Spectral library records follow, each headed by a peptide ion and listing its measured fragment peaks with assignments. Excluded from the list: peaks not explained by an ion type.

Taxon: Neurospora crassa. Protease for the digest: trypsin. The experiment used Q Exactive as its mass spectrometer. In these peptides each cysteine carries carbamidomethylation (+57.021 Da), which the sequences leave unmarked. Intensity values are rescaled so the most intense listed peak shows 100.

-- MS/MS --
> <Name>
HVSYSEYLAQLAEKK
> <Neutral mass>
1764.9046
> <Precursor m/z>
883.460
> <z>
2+
101.072 (3.0) "imm(Q)"
110.072 (70.8) "imm(H)"
129.103 (35.5) "y1-18"
130.087 (5.6) "y1-17"
136.076 (31.1) "imm(Y)"
147.113 (8.2) "y1"
200.103 (4.7) "internal AQ"
209.140 (100.0) "a2"
217.082 (5.7) "internal SE"
237.135 (73.3) "b2"
240.135 (11.8) "internal EK-18"
242.151 (2.8) "internal QL"
251.102 (2.8) "internal SY"
257.198 (3.5) "y2-18"
258.146 (5.6) "internal EK"
275.208 (10.8) "y2"
306.157 (4.1) "b3-18"
313.187 (6.9) "internal LAQ"
324.167 (4.9) "b3"
362.136 (17.4) "internal YSE-18"
380.147 (11.5) "internal YSE"
386.241 (4.0) "y3-18"
404.251 (2.7) "y3"
475.287 (9.5) "y4"
493.230 (6.4) "internal SEYL"
525.747 (3.4) "b9^2+"
588.376 (8.3) "y5"
703.306 (4.7) "b6"
716.425 (3.4) "y6"
787.471 (8.8) "y7"
866.371 (5.6) "b7"
900.540 (4.1) "y8"
979.447 (4.7) "b8"
1050.485 (4.9) "b9"
1063.608 (3.6) "y9"
1178.559 (5.5) "b10"
1279.689 (5.9) "y11"
1442.730 (3.8) "y12"
1529.794 (13.9) "y13"
Posterior probability: 99%

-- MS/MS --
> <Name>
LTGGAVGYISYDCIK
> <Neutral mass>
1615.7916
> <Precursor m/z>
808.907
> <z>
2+
129.103 (63.7) "y1-18"
130.087 (15.2) "y1-17"
136.076 (48.6) "imm(Y)"
147.113 (27.6) "y1"
186.088 (43.0) "internal GGA"
187.145 (53.2) "a2"
197.128 (24.1) "b2-18"
198.088 (12.5) "internal TGG-18"
215.139 (40.7) "b2"
216.098 (57.6) "internal TGG"
254.150 (19.8) "b3-18"
285.158 (17.2) "internal GGAV"
287.135 (100.0) "internal TGGA"
329.183 (15.2) "b4"
366.129 (17.4) "internal SYD"
372.225 (23.4) "a5"
382.210 (22.5) "b5-18"
400.219 (27.5) "b5"
403.199 (12.5) "y3-17"
420.228 (63.4) "y3"
439.129 (14.2) "internal YDC"
526.161 (12.3) "internal SYDC"
535.254 (44.0) "y4"
698.318 (32.6) "y5"
785.352 (86.9) "y6"
898.432 (42.9) "y7"
1061.495 (20.1) "y8"
1118.521 (82.2) "y9"
1217.583 (26.9) "y10"
Posterior probability: 99%

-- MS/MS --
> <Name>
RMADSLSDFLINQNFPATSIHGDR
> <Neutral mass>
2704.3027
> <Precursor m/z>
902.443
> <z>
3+
101.072 (14.7) "imm(Q)"
104.053 (15.8) "imm(M)"
110.072 (17.2) "imm(H)"
120.081 (88.6) "imm(F)"
175.120 (57.6) "y1"
272.125 (13.4) "b5-18^2+"
284.161 (42.3) "internal TSI-18"
302.172 (22.5) "internal TSI"
347.169 (11.5) "y3"
373.207 (13.9) "internal ATSI"
474.215 (18.3) "b4"
477.247 (15.7) "y9^2+"
484.225 (17.9) "y4"
684.340 (13.0) "y6"
785.395 (17.8) "y7"
856.422 (13.9) "y8"
876.394 (53.0) "b8"
953.482 (100.0) "y9"
1023.460 (39.5) "b9"
1100.540 (11.4) "y10"
1108.545 (24.0) "a10"
1136.556 (38.7) "b10"
1249.631 (16.6) "b11"
Posterior probability: 99%

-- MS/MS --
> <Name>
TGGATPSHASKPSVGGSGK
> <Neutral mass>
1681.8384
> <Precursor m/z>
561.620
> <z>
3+
110.072 (62.6) "imm(H)"
115.051 (7.7) "internal GG"
129.103 (42.6) "y1-18"
130.087 (9.0) "y1-17"
131.082 (51.0) "a2"
141.066 (14.4) "b2-18"
147.113 (12.8) "y1"
157.098 (9.3) "internal VG"
159.077 (78.4) "b2"
173.093 (10.7) "internal AT"
185.093 (17.1) "internal PS"
186.088 (15.7) "internal GGA"
186.123 (6.0) "y2-18"
198.088 (13.9) "b3-18"
204.134 (20.3) "y2"
209.105 (15.7) "internal HA"
212.102 (7.9) "internal GAT-18"
216.098 (83.9) "b3"
225.099 (10.8) "internal SH"
230.115 (9.6) "internal GAT"
259.141 (14.3) "a4"
269.126 (14.3) "b4-18"
287.136 (17.4) "b4"
291.167 (11.9) "y3"
296.136 (4.4) "internal SHA"
304.141 (11.5) "internal PSH-18"
322.151 (11.2) "internal PSH"
344.685 (10.2) "y8^2+"
348.191 (14.7) "y4"
370.173 (12.3) "b5-18"
393.191 (14.9) "internal PSHA"
405.211 (39.5) "y5"
504.279 (21.0) "y6"
547.286 (8.3) "y12-18^2+"
556.299 (39.7) "y12^2+"
591.311 (22.1) "y7"
599.814 (20.2) "y13^2+"
608.315 (18.6) "internal PSHASK"
639.332 (12.2) "y14-18^2+"
648.340 (81.4) "y14^2+"
670.347 (12.6) "y8-18"
688.365 (100.0) "y8"
690.358 (10.6) "y15-17^2+"
698.863 (25.4) "y15^2+"
762.894 (23.1) "y17^2+"
782.395 (9.3) "y18-18^2+"
791.402 (19.5) "y18^2+"
816.455 (12.9) "y9"
903.488 (40.0) "y10"
974.532 (47.8) "y11"
Posterior probability: 99%

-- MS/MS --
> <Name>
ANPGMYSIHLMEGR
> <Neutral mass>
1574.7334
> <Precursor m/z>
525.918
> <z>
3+
102.056 (8.1) "imm(E)"
104.053 (10.8) "imm(M)"
110.072 (100.0) "imm(H)"
136.076 (47.5) "imm(Y)"
158.093 (11.0) "a2"
169.061 (17.1) "b2-17"
175.120 (29.8) "y1"
186.088 (15.9) "b2"
232.141 (20.9) "y2"
286.122 (9.7) "internal PGM"
371.687 (19.7) "y6^2+"
492.224 (26.2) "y4"
605.309 (35.6) "y5"
742.368 (36.1) "y6"
855.450 (9.5) "y7"
942.484 (18.9) "y8"
1105.553 (8.1) "y9"
Posterior probability: 99%